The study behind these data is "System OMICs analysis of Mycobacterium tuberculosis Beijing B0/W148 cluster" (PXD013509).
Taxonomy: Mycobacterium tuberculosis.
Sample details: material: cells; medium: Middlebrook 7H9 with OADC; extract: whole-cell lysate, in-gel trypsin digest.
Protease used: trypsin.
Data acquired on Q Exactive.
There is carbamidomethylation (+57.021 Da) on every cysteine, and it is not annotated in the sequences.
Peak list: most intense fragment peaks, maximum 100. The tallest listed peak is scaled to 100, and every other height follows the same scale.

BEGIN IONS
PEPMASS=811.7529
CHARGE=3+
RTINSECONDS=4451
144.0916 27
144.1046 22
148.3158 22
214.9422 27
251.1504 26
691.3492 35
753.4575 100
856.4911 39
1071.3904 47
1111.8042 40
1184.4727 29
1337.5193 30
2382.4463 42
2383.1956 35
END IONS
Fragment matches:
y7	753.4575
b2	251.1504
b9	1071.3904
b10	1184.4727
Best candidate: HLDQMSDDEIVGLNIPTGIPLR
Confidence in the match: 60%
Observed mass: 2432.237 Da